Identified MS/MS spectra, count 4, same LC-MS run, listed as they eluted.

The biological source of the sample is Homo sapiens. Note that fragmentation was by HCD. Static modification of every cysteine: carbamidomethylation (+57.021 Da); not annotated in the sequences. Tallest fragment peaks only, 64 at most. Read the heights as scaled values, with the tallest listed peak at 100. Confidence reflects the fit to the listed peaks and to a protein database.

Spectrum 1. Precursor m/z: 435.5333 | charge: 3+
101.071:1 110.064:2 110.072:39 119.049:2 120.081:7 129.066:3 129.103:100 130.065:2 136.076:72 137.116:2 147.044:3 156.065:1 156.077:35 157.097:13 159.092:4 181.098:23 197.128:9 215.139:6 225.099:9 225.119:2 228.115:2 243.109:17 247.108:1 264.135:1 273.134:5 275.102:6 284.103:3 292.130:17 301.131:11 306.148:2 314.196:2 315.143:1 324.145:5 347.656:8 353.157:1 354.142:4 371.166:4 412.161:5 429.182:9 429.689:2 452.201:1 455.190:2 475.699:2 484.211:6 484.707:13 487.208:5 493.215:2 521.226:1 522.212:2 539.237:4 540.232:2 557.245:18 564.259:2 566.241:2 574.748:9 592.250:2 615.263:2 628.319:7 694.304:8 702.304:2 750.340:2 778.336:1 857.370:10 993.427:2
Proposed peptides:
1. GVYQYHWQSH: 99%
Peak identities:
- 129.103: a2
- 136.076: Imm-Y
- 110.072: Imm-H
- 156.077: y1
- 557.245: y4
- 243.109: y2
- 292.130: int YQ
- 157.097: b2
- 484.707: y7-NH3^2
- 301.131: int YH
- 857.370: y6
- 574.748: y8^2
- 225.099: y2-H2O
- 694.304: y5
- 347.656: y5^2
- 484.211: y7-H2O^2
- 487.208: int YHW
- 273.134: int YH-CO
- 324.145: int HW
- 371.166: y3
- 539.237: y4-H2O
- 354.142: y3-NH3
- 159.092: Imm-W
- 493.215: y7^2
- 566.241: y8-NH3^2
- 592.250: int YQYH
- 455.190: int YQY
- 615.263: int QYHW
- 264.135: int YQ-CO
- 353.157: y3-H2O
- 452.201: int HWQ
- 101.071: Imm-Q
- 315.143: int WQ

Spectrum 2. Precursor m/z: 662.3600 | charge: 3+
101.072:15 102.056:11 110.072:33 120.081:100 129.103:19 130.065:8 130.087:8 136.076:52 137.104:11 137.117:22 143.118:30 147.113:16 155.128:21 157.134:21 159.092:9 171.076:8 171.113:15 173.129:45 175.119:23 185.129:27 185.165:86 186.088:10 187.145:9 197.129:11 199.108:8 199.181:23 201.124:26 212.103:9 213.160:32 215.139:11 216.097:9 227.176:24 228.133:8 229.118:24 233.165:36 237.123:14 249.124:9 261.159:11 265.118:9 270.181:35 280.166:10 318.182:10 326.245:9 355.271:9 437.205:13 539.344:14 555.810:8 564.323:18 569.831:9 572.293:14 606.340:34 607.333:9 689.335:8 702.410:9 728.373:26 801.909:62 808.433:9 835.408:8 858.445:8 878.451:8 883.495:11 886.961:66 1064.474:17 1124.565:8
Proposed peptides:
1. LVGLFEDTNLCVIHAKR: 99%
Peak identities:
- 120.081: Imm-F
- 185.165: a2
- 886.961: y15^2
- 801.909: y13^2
- 233.165: int LF-CO
- 270.181: b3
- 606.340: y10^2
- 110.072: Imm-H
- 213.160: b2
- 143.118: int GL-CO
- 728.373: y12^2
- 175.119: y1
- 171.113: int GL
- 261.159: int LF
- 883.495: y7
- 102.056: Imm-E
- 318.182: int GLF
- 216.097: int TN
- 878.451: y15-NH3^2
- 228.133: int NL
- 858.445: y14^2
- 555.810: y9^2

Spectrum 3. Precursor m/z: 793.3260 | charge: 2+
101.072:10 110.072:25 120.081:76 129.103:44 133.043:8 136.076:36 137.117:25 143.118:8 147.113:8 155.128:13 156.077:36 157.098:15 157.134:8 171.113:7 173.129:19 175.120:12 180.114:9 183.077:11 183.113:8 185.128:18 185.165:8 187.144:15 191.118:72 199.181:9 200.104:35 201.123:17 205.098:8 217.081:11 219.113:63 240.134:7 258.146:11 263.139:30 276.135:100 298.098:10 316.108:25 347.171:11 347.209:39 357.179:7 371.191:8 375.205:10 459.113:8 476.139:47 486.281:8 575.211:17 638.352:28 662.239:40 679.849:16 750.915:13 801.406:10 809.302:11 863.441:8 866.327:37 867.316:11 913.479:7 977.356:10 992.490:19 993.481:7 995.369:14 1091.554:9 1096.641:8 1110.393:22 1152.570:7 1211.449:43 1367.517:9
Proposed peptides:
1. AFGVTDEGFSVCCH: 99%
Peak identities:
- 276.135: b3
- 120.081: Imm-F
- 191.118: a2
- 219.113: b2
- 476.139: y3
- 129.103: int GV-CO
- 1211.449: y10
- 662.239: y5
- 347.209: a4
- 866.327: y7
- 156.077: y1
- 110.072: Imm-H
- 316.108: y2
- 1110.393: y9
- 173.129: int VT-CO
- 201.123: int VT
- 575.211: y4
- 157.098: int GV
- 995.369: y8
- 217.081: int TD
- 258.146: int GVT
- 809.302: y6
- 375.205: b4
- 977.356: y8-H2O
- 298.098: y2-H2O
- 133.043: Imm-C(cam)
- 183.113: int VT-H2O
- 205.098: int FG
- 240.134: int GVT-H2O

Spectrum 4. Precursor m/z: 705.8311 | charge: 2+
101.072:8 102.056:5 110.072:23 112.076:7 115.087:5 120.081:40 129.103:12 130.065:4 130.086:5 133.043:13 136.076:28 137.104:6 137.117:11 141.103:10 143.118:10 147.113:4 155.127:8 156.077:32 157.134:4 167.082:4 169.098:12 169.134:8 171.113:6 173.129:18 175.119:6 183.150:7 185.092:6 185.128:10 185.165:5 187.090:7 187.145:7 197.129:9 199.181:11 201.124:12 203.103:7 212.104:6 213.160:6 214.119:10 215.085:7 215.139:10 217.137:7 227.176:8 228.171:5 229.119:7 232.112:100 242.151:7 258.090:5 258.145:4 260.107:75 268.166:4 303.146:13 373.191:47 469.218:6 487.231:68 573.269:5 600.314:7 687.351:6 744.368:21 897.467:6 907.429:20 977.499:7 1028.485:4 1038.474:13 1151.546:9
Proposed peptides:
1. CVLMYGSLPSFH: 99%
Peak identities:
- 232.112: a2
- 260.107: b2
- 487.231: y4
- 373.191: b3
- 120.081: Imm-F
- 156.077: y1
- 136.076: Imm-Y
- 110.072: Imm-H
- 744.368: y7
- 907.429: y8
- 173.129: int SL-CO
- 303.146: y2
- 133.043: a1
- 1038.474: y9
- 201.124: int SL
- 1151.546: y10
- 600.314: y5
- 469.218: y4-H2O
- 185.092: int PS
- 213.160: int VL
- 687.351: y6
- 185.165: int VL-CO
- 258.145: int GSL
- 167.082: int PS-H2O